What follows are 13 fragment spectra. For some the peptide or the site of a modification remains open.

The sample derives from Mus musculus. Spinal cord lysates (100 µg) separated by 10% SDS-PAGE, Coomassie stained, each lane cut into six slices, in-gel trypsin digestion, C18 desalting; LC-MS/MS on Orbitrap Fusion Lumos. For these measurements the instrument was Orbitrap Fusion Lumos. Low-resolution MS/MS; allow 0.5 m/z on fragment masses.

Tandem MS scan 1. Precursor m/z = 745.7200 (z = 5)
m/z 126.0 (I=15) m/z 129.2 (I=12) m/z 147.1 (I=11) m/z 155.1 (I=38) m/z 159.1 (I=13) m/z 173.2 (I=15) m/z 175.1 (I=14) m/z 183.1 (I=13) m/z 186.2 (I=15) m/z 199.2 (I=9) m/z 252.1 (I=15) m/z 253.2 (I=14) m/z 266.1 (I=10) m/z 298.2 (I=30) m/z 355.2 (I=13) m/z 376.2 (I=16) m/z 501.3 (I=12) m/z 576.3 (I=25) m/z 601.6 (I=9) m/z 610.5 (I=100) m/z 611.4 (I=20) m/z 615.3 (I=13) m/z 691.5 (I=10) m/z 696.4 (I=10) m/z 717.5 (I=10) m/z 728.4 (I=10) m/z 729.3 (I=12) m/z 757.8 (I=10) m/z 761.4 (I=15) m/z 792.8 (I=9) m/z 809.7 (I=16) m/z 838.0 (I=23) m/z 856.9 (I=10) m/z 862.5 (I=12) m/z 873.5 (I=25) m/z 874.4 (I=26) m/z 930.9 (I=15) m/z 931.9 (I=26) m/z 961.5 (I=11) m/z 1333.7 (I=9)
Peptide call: unidentified

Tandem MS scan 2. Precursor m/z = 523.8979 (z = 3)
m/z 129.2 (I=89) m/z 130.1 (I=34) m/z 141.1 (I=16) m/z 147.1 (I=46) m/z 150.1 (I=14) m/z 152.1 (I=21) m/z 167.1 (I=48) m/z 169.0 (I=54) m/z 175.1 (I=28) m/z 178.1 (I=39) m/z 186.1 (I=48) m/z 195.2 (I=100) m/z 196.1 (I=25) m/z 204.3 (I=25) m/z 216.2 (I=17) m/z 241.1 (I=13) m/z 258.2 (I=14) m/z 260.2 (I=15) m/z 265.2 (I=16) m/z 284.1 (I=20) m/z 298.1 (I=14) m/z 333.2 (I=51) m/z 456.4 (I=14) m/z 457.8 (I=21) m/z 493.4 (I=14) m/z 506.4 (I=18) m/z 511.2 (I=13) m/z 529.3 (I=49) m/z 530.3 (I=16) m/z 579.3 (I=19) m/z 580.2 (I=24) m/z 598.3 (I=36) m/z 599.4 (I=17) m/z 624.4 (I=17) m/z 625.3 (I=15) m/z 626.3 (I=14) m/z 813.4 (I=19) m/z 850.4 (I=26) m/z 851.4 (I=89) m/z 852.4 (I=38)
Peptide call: GQEGDATSKS[+79.9663]PVGEK 98%
Source protein: Periaxin (Prx, O55103); Protein positions: 1322-1336
Ion assignments: y1 147.1, y3 333.2, y3²⁺ 167.1, y5 529.3, y5²⁺ 265.2, y8²⁺ 456.4, b2 186.1, y1-H2O 129.2, y2-H2O 258.2, y5-H2O 511.2, y6-H3PO4 598.3, y8-H3PO4 813.4, y9-H3PO4²⁺ 457.8, y10-H3PO4²⁺ 493.4, y12-H3PO4²⁺ 579.3, b2-NH3 169.0, b3-NH3 298.1, y5 M+1 530.3, y6-H3PO4 M+1 599.4

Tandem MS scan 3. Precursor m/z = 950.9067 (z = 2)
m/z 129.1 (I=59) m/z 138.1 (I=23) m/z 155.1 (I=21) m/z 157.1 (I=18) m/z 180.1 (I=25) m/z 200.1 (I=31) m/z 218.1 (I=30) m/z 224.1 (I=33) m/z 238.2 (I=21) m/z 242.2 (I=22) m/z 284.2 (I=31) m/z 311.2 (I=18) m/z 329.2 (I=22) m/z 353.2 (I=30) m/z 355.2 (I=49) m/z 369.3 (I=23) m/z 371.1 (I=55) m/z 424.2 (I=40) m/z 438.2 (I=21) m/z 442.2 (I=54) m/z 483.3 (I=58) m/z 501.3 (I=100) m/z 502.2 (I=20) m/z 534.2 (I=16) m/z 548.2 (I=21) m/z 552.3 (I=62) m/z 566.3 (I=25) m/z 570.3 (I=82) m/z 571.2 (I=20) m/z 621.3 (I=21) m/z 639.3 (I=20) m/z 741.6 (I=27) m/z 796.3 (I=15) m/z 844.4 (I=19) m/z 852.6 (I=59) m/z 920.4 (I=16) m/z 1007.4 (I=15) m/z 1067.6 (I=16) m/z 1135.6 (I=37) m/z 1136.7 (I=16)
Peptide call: SPGEAKS[+79.9663]PAEAKS[+79.9663]PGEAK 90%; alternatively S[+79.9663]PGEAKSPAEAKS[+79.9663]PGEAK 5%
Same sequence; the site is what is uncertain.
Source protein: Neurofilament heavy polypeptide (Nefh, P19246); Protein positions: 529-546
Ion assignments (top candidate): y2 218.1, y5 501.3, y7 796.3, y10 1067.6, y10²⁺ 534.2, b3 242.2, b4 371.1, b5 442.2, b6 570.3, y1-H2O 129.1, y2-H2O 200.1, y3-H2O 329.2, y5-H2O 483.3, b3-H2O 224.1, b4-H2O 353.2, b5-H2O 424.2, b6-H2O 552.3, b7-H3PO4 639.3, b11-H3PO4 1007.4, b12-H3PO4 1135.6, a2 157.1, y5 M+1 502.2, b6 M+1 571.2, b12-H3PO4 M+1 1136.7

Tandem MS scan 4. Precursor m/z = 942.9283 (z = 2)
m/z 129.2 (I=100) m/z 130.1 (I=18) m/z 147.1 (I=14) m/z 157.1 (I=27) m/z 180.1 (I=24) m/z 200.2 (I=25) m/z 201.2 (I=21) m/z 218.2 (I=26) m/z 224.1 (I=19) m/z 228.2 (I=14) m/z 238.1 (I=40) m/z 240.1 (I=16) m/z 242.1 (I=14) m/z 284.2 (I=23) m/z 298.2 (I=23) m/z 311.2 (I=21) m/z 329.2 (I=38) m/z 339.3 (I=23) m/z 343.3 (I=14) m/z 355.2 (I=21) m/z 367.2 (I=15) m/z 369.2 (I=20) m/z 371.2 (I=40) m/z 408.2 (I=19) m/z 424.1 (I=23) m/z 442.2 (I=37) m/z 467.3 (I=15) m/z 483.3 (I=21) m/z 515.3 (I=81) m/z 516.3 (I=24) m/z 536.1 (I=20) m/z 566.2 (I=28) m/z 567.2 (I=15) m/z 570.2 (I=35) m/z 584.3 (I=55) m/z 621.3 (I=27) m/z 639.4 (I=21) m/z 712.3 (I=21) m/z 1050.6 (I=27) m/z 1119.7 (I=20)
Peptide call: SPGEAKS[+79.9663]PAAVKS[+79.9663]PAEAK 98%
Source protein: Neurofilament heavy polypeptide (Nefh, P19246); Protein positions: 715-732
Ion assignments: y1 147.1, y2 218.2, y5 515.3, b3 242.1, b4 371.2, b5 442.2, b6 570.2, y1-H2O 129.2, y2-H2O 200.2, y3-H2O 329.2, y6-H3PO4 584.3, y7-H3PO4 712.3, y11-H3PO4 1050.6, b3-H2O 224.1, b5-H2O 424.1, b7-H3PO4 639.4, a2 157.1, a4 343.3, y5 M+1 516.3

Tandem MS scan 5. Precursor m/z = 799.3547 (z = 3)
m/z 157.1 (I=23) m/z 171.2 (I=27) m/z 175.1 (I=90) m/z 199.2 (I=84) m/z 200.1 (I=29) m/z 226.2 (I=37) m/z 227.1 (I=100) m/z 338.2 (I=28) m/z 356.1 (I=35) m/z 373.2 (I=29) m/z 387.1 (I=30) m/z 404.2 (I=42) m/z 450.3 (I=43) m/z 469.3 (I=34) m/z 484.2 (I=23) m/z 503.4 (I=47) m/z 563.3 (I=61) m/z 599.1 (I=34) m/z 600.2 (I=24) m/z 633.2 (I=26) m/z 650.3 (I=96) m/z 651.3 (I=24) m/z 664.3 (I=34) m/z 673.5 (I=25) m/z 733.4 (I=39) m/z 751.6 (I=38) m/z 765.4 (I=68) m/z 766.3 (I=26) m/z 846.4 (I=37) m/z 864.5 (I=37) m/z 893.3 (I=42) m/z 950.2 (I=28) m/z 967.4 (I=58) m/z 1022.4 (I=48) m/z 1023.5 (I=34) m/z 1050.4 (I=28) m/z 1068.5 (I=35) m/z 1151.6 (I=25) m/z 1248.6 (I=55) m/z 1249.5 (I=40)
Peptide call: ALGAHLTSICT[+79.9663]PEEQDFVNDR 99%
Source protein: Brevican core protein (Bcan, Q61361); Protein positions: 694-714
Ion assignments: y1 175.1, y3 404.2, y4 503.4, y5 650.3, y6 765.4, y7 893.3, y8 1022.4, y9 1151.6, y10 1248.6, b5 450.3, b6 563.3, b7 664.3, b8 751.6, b9 864.5, b10 967.4, b10²⁺ 484.2, y3-NH3 387.1, b8-H2O 733.4, y5 M+1 651.3, y6 M+1 766.3, y8 M+1 1023.5, y10 M+1 1249.5

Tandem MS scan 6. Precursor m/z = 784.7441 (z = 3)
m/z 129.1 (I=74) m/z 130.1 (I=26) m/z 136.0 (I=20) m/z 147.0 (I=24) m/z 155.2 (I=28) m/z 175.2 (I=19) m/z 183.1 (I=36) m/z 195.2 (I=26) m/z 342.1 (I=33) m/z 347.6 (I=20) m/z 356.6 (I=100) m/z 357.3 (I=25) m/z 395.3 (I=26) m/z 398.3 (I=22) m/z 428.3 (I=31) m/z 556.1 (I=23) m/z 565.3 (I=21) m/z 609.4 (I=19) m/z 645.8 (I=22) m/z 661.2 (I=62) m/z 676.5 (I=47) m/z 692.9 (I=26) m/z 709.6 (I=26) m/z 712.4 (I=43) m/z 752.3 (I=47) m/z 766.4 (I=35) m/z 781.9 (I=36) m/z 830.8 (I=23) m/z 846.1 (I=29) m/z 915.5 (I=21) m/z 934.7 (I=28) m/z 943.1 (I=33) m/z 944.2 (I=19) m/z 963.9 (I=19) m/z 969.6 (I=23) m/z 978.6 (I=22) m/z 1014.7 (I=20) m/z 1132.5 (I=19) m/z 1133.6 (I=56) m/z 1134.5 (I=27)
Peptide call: KVAAGHELQPLAIVDQRPSS[+79.9663]R 70%; alternatively KVAAGHELQPLAIVDQRPS[+79.9663]SR 25%
Same sequence; the site is what is uncertain.
Source protein: Gap junction alpha-1 protein (Gja1, P23242); Protein positions: 346-366
Ion assignments (top candidate): y1 175.2, y2 342.1, y14²⁺ 830.8, y16²⁺ 963.9, b7²⁺ 347.6, b9 934.7, y4-H3PO4 428.3, y6-H3PO4 712.4, y6-H3PO4²⁺ 356.6, y10-H3PO4²⁺ 556.1, y15-H3PO4²⁺ 846.1, y17-H3PO4²⁺ 943.1, y18-H3PO4²⁺ 978.6, y11²⁺ or y12-H3PO4²⁺ 661.2, prec-H3PO4³⁺ 752.3

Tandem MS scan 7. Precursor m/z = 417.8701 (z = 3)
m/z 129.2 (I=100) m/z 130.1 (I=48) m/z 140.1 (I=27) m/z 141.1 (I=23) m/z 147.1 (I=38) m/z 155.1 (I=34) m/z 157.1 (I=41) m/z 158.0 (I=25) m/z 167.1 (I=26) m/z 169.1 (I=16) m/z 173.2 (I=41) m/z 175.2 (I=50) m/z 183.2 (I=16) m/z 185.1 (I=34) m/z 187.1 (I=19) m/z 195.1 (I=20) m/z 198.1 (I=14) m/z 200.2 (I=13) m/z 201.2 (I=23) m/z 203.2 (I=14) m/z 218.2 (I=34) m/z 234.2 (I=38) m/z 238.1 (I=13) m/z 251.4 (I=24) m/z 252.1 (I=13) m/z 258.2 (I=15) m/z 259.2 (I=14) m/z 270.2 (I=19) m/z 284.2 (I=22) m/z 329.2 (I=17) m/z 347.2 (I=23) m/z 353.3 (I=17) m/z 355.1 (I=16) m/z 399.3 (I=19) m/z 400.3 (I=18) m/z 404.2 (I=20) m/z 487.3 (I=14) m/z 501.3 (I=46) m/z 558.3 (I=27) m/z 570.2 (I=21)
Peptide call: SPATVKS[+79.9663]PGEAK 75%; alternatively S[+79.9663]PATVKSPGEAK 20%; alternatively SPAT[+79.9663]VKSPGEAK 5%
Same sequence; the site is what is uncertain.
Source protein: Neurofilament heavy polypeptide (Nefh, P19246)
Ion assignments (top candidate): y1 147.1, y2 218.2, y3 347.2, y4 404.2, y5 501.3, b2 185.1, y1-H2O 129.2, y2-NH3 201.2, b2-H2O 167.1, b3-H2O 238.1, a2 157.1, y3-H2O or a4 329.2

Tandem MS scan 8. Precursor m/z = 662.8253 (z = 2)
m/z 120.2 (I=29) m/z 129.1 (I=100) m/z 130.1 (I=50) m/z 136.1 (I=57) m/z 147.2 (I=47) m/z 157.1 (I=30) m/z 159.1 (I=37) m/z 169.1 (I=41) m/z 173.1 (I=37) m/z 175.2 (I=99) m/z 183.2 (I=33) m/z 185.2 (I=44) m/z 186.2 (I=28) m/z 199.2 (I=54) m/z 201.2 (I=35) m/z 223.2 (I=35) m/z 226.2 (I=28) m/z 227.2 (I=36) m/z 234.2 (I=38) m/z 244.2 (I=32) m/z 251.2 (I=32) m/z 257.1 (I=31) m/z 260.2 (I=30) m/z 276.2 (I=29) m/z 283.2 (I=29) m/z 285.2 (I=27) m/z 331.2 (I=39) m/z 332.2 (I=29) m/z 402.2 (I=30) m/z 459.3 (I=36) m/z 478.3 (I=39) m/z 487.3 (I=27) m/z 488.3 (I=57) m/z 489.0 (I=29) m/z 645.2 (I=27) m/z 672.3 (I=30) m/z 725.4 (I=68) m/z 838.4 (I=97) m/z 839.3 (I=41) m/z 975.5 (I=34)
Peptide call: QDSS[+79.9663]VQIRRR 70%; alternatively QDS[+79.9663]SVQIRRR 25%
Same sequence; the site is what is uncertain.
Source protein: Receptor-type tyrosine-protein phosphatase gamma (Ptprg, Q05909); Protein positions: 43-52
Ion assignments (top candidate): y1 175.2, y3 487.3, b2 244.2, b6 725.4, b7 838.4, y1-H2O 157.1, b2-H2O 226.2, b2-NH3 227.2, b3 or y2 331.2, b7 M+1 839.3

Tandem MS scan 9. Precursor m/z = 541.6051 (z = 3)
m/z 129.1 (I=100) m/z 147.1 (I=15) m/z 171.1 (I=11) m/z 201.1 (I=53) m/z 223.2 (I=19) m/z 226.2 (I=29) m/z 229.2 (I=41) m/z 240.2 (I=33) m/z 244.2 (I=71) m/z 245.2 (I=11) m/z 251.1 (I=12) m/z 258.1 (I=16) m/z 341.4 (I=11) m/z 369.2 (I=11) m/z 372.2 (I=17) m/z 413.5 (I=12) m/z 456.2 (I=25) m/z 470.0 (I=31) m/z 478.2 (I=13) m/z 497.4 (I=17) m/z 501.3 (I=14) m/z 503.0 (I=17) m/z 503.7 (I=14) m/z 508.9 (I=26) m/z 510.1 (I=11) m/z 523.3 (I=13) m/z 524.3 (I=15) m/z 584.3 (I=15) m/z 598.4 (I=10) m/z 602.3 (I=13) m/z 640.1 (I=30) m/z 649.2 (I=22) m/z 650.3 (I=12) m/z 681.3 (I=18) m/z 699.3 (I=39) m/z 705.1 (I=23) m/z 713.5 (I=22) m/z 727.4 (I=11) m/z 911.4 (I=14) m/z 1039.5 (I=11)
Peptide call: VEEKKET[+79.9663]PTEKPK 99%
Source protein: Neurofilament heavy polypeptide (Nefh, P19246); Protein positions: 933-945
Ion assignments: y1 147.1, y2 244.2, y3 372.2, y4 501.3, y4²⁺ 251.1, y5 602.3, y6 699.3, b2 229.2, y1-H2O 129.1, y2-H2O 226.2, y8-H3PO4 911.4, y8-H3PO4²⁺ 456.2, y12-H3PO4²⁺ 713.5, b11-H2O²⁺ 681.3, a2 201.1, y6-H2O²⁺ or b8³⁺ 341.4, y5-H2O or y10-H3PO4²⁺ 584.3

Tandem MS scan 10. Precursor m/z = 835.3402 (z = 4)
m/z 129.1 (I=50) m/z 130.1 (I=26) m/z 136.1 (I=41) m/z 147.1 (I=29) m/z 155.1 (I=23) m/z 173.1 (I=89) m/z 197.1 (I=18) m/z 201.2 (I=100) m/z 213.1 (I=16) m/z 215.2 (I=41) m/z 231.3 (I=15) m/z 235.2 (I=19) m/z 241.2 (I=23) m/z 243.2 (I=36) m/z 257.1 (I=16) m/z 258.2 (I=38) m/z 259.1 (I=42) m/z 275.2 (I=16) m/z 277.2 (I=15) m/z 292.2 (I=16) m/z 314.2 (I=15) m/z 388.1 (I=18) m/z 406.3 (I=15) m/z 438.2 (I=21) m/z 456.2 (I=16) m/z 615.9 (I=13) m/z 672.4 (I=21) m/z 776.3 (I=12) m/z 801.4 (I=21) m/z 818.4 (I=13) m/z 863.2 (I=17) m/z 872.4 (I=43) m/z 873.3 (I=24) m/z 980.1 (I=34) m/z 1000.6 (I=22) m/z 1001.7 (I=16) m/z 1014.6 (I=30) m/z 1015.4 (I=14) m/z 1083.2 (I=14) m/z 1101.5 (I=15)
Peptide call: unidentified

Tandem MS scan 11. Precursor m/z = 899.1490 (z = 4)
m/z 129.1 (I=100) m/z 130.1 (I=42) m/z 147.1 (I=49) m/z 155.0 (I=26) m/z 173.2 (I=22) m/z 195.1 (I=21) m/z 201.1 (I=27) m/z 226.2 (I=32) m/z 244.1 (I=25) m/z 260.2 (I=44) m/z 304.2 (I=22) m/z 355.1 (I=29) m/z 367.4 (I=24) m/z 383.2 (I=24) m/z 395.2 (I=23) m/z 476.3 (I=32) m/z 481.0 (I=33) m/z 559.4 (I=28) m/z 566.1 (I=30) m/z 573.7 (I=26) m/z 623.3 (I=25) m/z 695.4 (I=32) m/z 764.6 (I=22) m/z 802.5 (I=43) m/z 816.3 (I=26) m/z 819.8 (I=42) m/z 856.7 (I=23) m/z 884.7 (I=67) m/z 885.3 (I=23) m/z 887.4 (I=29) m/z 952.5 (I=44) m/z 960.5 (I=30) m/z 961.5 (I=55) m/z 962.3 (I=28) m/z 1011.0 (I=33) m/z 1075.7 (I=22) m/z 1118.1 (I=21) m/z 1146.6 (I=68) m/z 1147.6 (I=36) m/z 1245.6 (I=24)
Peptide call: KDEGEGAEASVGAGDHQEPGVETVGESAS[+79.9663]KESELK 50%; alternatively KDEGEGAEASVGAGDHQEPGVETVGES[+79.9663]ASKESELK 35%; alternatively KDEGEGAEASVGAGDHQEPGVETVGESASKES[+79.9663]ELK 10%
Same sequence; the site is what is uncertain.
Source protein: A-kinase anchor protein 12 (Akap12, Q9WTQ5); Protein positions: 185-219
Ion assignments (top candidate): y1 147.1, y2 260.2, y3²⁺ 195.1, y4 476.3, y6²⁺ 367.4, y19³⁺ 695.4, b2 244.1, b5 559.4, b8 816.3, b9 887.4, b12²⁺ 566.1, b17²⁺ 819.8, b18²⁺ 884.7, b20²⁺ 961.5, b21²⁺ 1011.0, b22²⁺ 1075.7, y1-H2O 129.1, y7-H3PO4 802.5, y9-H3PO4 960.5, y9-H3PO4²⁺ 481.0, y11-H3PO4 1146.6, y12-H3PO4 1245.6, b2-H2O 226.2, b3-H2O 355.1, b20-H2O²⁺ 952.5, y11-H3PO4 M+1 1147.6

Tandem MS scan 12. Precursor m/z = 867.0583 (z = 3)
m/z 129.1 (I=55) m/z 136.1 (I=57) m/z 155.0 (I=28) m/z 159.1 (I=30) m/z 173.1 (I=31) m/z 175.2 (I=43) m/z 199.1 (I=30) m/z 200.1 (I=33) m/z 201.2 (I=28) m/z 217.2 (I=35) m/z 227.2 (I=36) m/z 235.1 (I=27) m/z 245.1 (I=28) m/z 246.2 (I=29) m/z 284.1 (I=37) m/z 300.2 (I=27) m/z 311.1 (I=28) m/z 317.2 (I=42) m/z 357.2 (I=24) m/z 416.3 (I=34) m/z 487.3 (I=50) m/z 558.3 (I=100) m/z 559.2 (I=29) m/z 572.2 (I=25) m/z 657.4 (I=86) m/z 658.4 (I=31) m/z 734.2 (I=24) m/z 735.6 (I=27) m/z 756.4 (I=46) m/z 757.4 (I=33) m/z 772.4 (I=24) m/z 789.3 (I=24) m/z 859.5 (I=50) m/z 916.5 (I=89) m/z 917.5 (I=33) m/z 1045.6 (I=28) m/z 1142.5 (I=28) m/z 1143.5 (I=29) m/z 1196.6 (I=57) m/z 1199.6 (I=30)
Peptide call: GAASSTDS[+79.9663]LDTLSNGPEGCVVAAVAAR 35%; alternatively GAASS[+79.9663]TDSLDTLSNGPEGCVVAAVAAR 20%; alternatively GAAS[+79.9663]STDSLDTLSNGPEGCVVAAVAAR 15%; alternatively GAASST[+79.9663]DSLDTLSNGPEGCVVAAVAAR 15%
Same sequence; the site is what is uncertain.
Ion assignments (top candidate): y1 175.2, y2 246.2, y3 317.2, y3²⁺ 159.1, y4 416.3, y5 487.3, y6 558.3, y7 657.4, y8 756.4, y9 859.5, y10 916.5, y11 1045.6, y13 1199.6, b2 129.1, b3 200.1, y3-NH3 300.2, b5-NH3 357.2, b7-H2O 572.2, b9-H3PO4 772.4, y6 M+1 559.2, y7 M+1 658.4, y10 M+1 917.5

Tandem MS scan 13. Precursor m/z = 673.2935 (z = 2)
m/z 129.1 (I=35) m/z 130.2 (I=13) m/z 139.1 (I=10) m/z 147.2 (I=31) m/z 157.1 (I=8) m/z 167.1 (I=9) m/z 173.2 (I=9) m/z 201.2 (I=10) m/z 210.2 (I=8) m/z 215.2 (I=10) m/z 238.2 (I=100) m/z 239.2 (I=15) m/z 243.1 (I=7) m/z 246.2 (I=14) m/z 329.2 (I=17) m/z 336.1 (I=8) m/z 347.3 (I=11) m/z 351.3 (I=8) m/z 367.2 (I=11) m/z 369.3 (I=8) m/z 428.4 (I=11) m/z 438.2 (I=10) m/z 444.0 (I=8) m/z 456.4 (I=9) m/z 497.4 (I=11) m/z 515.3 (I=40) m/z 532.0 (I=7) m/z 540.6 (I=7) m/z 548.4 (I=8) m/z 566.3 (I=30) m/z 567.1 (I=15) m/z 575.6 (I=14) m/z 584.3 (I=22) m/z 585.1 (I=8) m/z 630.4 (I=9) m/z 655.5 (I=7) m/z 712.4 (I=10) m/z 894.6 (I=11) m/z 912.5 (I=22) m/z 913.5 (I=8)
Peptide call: S[+79.9663]PAEAKS[+79.9663]PATVK 99%
Source protein: Neurofilament heavy polypeptide (Nefh, P19246); Protein positions: 631-642
Ion assignments: y1 147.2, y2 246.2, y3 347.3, y5 515.3, b3 336.1, y1-H2O 129.1, y3-H2O 329.2, y6-H3PO4 584.3, y7-H3PO4 712.4, y9-H3PO4 912.5, b2-H3PO4 167.1, b3-H3PO4 238.2, b4-H3PO4 367.2, b5-H3PO4 438.2, b6-H3PO4 566.3, b6-H3PO4 M+1 567.1, y9-H3PO4 M+1 913.5